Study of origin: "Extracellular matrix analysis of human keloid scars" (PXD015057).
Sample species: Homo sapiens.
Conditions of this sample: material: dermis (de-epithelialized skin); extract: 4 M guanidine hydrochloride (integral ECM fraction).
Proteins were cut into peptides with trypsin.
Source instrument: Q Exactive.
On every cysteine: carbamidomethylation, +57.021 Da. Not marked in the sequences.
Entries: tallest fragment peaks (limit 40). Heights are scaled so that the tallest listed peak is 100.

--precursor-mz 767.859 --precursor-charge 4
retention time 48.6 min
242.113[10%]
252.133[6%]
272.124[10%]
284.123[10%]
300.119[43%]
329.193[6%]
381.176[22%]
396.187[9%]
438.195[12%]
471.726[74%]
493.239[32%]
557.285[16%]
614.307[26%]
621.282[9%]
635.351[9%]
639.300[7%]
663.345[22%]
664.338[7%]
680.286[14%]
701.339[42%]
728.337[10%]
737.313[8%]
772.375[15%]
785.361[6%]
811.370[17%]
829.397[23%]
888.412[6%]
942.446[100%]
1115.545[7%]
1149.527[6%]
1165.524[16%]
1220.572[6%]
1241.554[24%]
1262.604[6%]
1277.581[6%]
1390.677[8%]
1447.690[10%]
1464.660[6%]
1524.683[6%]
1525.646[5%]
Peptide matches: {"GLPGPP[+15.9949]GAP[+15.9949]GPQGFQGPPGEP[+15.9949]GEP[+15.9949]GASGPMGPR": "speculative"}
Measured neutral mass: 3067.407 Da
Peaks accounted for:
  242.113 P[+15.9949]GA internal
  252.133 PGP internal
  284.123 PGE internal
  300.119 GEP[+15.9949] internal
  329.193 y3
  381.176 PPGE internal
  396.187 P[+15.9949]GPQ internal
  471.726 y10(2+)
  493.239 PGPP[+15.9949]GA internal
  557.285 y5
  614.307 y6
  621.282 y13(2+)
  635.351 a8
  663.345 b8
  701.339 y7
  772.375 y8
  811.370 y17(2+)
  829.397 y9
  942.446 y10
  1115.545 b13
  1241.554 y13
  1262.604 b14
  1390.677 b15
  1447.690 b16
  1524.683 y16